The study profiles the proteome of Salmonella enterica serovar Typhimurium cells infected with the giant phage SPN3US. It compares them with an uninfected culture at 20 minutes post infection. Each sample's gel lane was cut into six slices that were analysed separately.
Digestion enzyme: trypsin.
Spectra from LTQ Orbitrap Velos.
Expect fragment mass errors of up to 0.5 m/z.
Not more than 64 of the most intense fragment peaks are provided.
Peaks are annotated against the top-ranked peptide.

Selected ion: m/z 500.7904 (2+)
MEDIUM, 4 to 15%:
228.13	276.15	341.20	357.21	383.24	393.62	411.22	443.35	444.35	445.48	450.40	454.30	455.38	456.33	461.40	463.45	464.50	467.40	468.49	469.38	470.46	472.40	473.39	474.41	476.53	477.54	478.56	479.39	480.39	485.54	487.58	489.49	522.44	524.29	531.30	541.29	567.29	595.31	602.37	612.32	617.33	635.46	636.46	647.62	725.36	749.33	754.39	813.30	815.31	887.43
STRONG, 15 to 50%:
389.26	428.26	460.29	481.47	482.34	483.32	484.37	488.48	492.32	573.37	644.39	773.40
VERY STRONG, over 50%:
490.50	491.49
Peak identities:
y2 +TR: 276.15
y3 +L: 389.26
y4 +A: 460.29
y5 +L: 573.37
y6 +A: 644.39
y7 +E: 773.40
y8 +N: 887.43
y8²⁺: 444.35
b2 +IN: 228.13
b3 +E: 357.21
b4 +A: 428.26
b5 +L: 541.29
b6 +A: 612.32
b7 +L: 725.36
y4-NH3: 443.35
b4-NH3: 411.22
b5-NH3: 524.29
b6-NH3: 595.31
y4 13C: 461.40
Plausible peptides:
#1 INEALALTR [99%]
Modifications: none
Formula: C43H77N13O14
Monoisotopic mass: 999.5713 Da
Precursor error: -5.0 ppm
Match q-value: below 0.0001
Order not fixed by the main ion series: T8-R9